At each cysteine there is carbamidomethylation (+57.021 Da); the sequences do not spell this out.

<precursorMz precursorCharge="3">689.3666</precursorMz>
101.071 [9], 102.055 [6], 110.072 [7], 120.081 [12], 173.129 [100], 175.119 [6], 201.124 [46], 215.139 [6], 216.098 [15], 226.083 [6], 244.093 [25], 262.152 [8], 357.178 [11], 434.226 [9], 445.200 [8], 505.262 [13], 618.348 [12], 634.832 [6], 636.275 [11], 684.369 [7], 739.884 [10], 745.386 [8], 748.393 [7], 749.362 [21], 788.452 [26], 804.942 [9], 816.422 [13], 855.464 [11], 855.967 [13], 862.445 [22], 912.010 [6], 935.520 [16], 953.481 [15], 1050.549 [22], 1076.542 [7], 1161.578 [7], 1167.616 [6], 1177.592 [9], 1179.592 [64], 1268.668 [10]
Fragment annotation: 175.119: y1 +R, 745.386: y6, 816.422: y7 +A, 953.481: y8 +H, 1167.616: y10 +TL, 1268.668: y11 +T, 634.832: y11++, 684.369: y12++ +V, 748.393: y13++ +Q, 804.942: y14++ +L, 855.464: y15++ +T, 912.010: y16++ +L, 244.093: b2 +NE, 357.178: b3 +L, 739.884: y13-NH3++, 226.083: b2-H2O, 216.098: a2, 101.071: imm. Q, 102.055: imm. E, 110.072: imm. H, 855.967: y15++ iso1
Match: NELTLQVTTLHAALEQER
Certainty: 99%
Also possible: none close
PTMs: none | Monoisotopic mass: 2065.0804 Da | Protein: G kinase anchoring protein 1 (GKAP1, A0A3Q3AH83) | Position in protein: 322-339 | Precursor neutral mass: 2065.078 Da | Stretches of unproven order: N1-E2, T9-L10, A13-E17

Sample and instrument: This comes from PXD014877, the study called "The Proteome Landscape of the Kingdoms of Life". Automated in-StageTip (PreOmics iST) lysis, reduction and alkylation at 95 °C, trypsin/LysC digestion; eukaryotic peptides fractionated into 8 high-pH reversed-phase fractions; nanoLC on uPAC micropillar columns, label-free DDA on Q Exactive HF-X. Digested with trypsin. Fragmented using HCD.